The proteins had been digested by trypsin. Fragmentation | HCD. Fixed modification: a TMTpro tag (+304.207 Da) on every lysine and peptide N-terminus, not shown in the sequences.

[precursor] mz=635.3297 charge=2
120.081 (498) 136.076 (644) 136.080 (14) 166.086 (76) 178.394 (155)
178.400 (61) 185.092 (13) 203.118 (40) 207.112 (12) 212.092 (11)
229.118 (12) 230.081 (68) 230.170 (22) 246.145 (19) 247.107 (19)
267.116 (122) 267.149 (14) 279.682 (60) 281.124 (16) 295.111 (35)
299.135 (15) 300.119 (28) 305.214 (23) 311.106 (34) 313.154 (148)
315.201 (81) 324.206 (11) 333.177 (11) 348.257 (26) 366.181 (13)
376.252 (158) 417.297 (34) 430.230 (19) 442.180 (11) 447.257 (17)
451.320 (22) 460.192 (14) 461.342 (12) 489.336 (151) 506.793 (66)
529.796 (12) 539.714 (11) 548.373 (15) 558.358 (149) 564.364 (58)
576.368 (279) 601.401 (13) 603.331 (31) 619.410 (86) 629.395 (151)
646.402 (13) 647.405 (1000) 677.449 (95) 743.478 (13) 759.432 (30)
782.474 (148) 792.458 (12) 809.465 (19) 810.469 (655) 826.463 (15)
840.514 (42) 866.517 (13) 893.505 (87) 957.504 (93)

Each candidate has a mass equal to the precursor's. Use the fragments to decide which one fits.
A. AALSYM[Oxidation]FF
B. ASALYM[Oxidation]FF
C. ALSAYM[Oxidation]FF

Answer: C

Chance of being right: 99%
Explained peaks: 120.08 immonium F; 136.08 immonium Y; 166.09 y1; 267.12 internal M[Oxidation]F-CO; 295.11 internal M[Oxidation]F; 305.21 whole tag; 311.11 internal YM[Oxidation]; 313.15 y2; 348.26 a1; 376.25 b1; 442.18 y3-H2O; 460.19 y3; 461.34 a2; 489.34 b2; 548.37 a3; 558.36 b3-H2O; 576.37 b3; 603.33 p-CH4SO^2+; 619.41 a4; 629.40 b4-H2O; 647.41 b4; 782.47 a5; 792.46 b5-H2O; 810.47 b5; 893.51 b6-CH4SO; 957.50 b6